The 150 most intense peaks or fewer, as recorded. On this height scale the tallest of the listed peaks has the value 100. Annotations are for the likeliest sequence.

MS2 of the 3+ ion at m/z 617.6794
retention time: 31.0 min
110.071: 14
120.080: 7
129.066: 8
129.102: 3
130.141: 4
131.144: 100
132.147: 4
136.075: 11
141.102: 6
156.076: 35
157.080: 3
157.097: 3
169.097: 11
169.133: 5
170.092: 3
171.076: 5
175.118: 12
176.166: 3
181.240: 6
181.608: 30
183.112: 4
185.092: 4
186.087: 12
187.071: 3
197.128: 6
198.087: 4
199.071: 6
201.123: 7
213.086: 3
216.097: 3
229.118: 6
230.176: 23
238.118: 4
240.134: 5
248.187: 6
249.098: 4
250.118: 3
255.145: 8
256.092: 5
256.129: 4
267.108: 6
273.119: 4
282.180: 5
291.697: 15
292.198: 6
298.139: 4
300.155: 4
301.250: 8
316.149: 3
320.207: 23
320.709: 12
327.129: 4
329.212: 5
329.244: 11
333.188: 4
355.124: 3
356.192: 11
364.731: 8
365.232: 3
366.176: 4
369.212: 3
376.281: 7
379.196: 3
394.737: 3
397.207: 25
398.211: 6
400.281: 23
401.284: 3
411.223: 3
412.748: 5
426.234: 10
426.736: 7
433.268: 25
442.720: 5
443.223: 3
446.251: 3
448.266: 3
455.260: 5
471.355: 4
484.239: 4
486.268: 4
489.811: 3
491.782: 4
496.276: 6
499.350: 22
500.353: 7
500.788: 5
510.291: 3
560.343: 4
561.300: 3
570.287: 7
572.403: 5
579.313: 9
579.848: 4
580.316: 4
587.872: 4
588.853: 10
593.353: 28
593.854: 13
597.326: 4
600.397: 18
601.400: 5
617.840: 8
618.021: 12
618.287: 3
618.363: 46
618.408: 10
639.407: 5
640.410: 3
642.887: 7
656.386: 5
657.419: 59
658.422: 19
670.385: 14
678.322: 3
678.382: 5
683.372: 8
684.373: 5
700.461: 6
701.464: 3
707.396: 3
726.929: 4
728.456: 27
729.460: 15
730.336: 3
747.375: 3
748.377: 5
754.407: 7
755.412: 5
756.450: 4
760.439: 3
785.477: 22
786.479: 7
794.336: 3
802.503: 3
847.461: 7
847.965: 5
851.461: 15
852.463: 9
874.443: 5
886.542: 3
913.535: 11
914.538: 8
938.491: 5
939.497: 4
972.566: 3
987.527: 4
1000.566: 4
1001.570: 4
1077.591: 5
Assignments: 110.071 Imm-H, 130.141 reporter, 131.144 reporter, 132.147 reporter isotope, 156.076 y_1, 157.080 y_1 isotope, 186.087 int. GAG, 238.118 int. SPA-H2O, 255.145 y_2, 256.129 int. SPA, 273.119 int. GQS, 282.180 int. PAL, 298.139 int. DVT-H2O, 300.155 int. ALD, 301.250 a_1, 316.149 int. DVT, 329.244 b_1, 333.188 y_6-H2O++, 356.192 y_3, 369.212 int. SPAL, 397.207 int. PALD, 398.211 int. PALD isotope, 400.281 b_2, 401.284 b_2 isotope, 426.234 y_8++, 426.736 y_8++ isotope, 455.260 y_4, 471.355 a_3, 496.276 int. PALDV, 499.350 b_3, 500.353 b_3 isotope, 570.287 y_5, 597.326 int. PALDVT, 600.397 b_4, 601.400 b_4 isotope, 639.407 b_5-H2O, 640.410 b_5-H2O isotope, 657.419 b_5, 658.422 b_5 isotope, 683.372 y_6, 684.373 y_6 isotope, 728.456 b_6, 729.460 b_6 isotope, 754.407 y_7, 755.412 y_7 isotope, 785.477 b_7, 786.479 b_7 isotope, 851.461 y_8, 852.463 y_8 isotope, 913.535 b_8, 914.538 b_8 isotope, 938.491 y_9, 939.497 y_9 isotope, 972.566 a_9, 1000.566 b_9, 1001.570 b_9 isotope
Top hit: [TMT6plex]-VAVTGAGQSPALDVTVH, 0.99
Mods: a TMT 6/10/11-plex tag on the N-terminus
Chemical formula: C78[13C]4H136N21[15N]O26
Monoisotopic mass: 1850.0101 Da
From protein: Glutamate--tRNA ligase (gltX, Q8XBN2)
Position in protein: 430-446
Species: Escherichia coli
Observed mass: 1850.016 Da
Termini: one end was not made by the enzyme
Residues whose order the peaks leave open: none

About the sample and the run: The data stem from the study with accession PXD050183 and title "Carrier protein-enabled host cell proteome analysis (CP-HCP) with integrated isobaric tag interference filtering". Species: Escherichia coli. Proteins were proteolysed with trypsin. MS/MS on Orbitrap Fusion, fragmentation by HCD.